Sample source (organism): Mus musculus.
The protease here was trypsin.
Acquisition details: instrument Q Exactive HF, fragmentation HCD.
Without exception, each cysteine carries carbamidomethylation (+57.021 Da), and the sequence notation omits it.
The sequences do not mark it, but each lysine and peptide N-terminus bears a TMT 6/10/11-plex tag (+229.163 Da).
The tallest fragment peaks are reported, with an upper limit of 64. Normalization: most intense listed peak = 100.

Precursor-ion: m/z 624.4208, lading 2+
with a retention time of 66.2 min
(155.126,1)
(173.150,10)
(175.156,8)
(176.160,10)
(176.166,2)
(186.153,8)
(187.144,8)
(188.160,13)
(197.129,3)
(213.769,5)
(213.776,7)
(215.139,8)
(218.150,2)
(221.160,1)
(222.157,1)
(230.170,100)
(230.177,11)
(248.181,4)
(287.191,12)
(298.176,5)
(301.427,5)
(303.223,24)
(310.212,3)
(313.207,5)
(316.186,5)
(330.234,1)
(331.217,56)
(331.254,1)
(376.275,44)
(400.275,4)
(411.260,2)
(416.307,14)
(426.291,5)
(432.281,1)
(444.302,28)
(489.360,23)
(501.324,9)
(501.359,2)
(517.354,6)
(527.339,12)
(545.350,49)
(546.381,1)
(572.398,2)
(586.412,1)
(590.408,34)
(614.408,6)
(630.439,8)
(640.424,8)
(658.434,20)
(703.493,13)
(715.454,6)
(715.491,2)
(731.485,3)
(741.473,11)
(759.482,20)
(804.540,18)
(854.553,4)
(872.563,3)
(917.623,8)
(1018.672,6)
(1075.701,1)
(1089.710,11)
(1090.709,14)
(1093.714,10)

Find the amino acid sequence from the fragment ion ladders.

The 2+ precursor ion, m/z 624.4208, has neutral mass 1246.827 Da.

Take water plus a proton (19.018) as the start and read the y series from the C-terminus:
y1 376.275: +357.257 = K(+229.16)
y2 489.360: +113.085 = L/I
y3 590.408: +101.048 = T
y4 703.493: +113.085 = L/I
y5 804.540: +101.047 = T
y6 917.623: +113.083 = L/I
Step from the final y ion to the whole peptide (MH+): 330.21 = T with the terminal +229.16

b ions, from the N-terminus, starting at a proton (1.007):
b1 331.217: +330.210 = T with the terminal +229.16
b2 444.302: +113.085 = L/I
b3 545.350: +101.048 = T
b4 658.434: +113.084 = L/I
b5 759.482: +101.048 = T
b6 872.563: +113.081 = L/I
(MH+ - H2O) less the final b ion: 357.26 = K(+229.16)

The matching peptide is TITITLK; 1246.827 Da is its calculated mass. The ladders do not distinguish L from I.

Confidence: firm
Identified fragments:
* 187.144 = int(IT-CO)
* 197.129 = int(IT-H2O)
* 215.139 = int(IT)
* 230.170 = tag ion
* 298.176 = int(TIT-H2O)
* 303.223 = a1
* 316.186 = int(TIT)
* 331.217 = b1
* 376.275 = y1
* 416.307 = a2
* 426.291 = b2-H2O
* 444.302 = b2
* 489.360 = y2
* 517.354 = a3
* 527.339 = b3-H2O
* 545.350 = b3
* 572.398 = y3-H2O
* 590.408 = y3
* 630.439 = a4
* 640.424 = b4-H2O
* 658.434 = b4
* 703.493 = y4
* 731.485 = a5
* 741.473 = b5-H2O
* 759.482 = b5
* 804.540 = y5
* 854.553 = b6-H2O
* 872.563 = b6
* 917.623 = y6